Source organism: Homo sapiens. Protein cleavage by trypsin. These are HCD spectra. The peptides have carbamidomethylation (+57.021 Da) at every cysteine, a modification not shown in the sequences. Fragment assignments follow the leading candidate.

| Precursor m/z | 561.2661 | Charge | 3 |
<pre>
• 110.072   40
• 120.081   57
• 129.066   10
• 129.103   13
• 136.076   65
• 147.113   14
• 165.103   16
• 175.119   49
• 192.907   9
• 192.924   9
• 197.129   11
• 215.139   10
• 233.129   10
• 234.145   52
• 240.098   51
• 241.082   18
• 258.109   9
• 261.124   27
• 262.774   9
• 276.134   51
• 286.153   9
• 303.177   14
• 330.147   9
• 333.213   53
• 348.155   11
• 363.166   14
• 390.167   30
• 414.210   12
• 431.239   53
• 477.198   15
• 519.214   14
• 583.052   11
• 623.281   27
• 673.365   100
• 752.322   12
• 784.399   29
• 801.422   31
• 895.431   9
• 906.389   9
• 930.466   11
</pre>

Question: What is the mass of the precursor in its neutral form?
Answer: 1680.776 Da. Working: subtract the proton mass 1.00728 from the m/z, then multiply by 3.

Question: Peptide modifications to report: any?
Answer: No, nothing to report.

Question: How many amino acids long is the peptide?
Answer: It contains 13 residues.

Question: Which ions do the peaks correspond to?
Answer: 673.365 [y_5+], 136.076 [imm Y], 120.081 [imm F], 431.239 [y_3+], 240.098 [int EQ-H2O], 276.134 [b_2+], 175.119 [y_1+], 801.422 [y_6+], 390.167 [int PYE], 784.399 [y_6-NH3+], 261.124 [int PY], 623.281 [b_5+], 477.198 [int SPYE], 363.166 [b_3+], 303.177 [y_2+], 752.322 [b_6+], 414.210 [y_3-NH3+], 348.155 [int SPY], 930.466 [y_7+], 233.129 [int PY-CO], 258.109 [int EQ], 330.147 [int SPY-H2O], 286.153 [y_2-NH3+]

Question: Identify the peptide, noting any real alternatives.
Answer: FQSPYEEQLEQQR
Confidence: near certain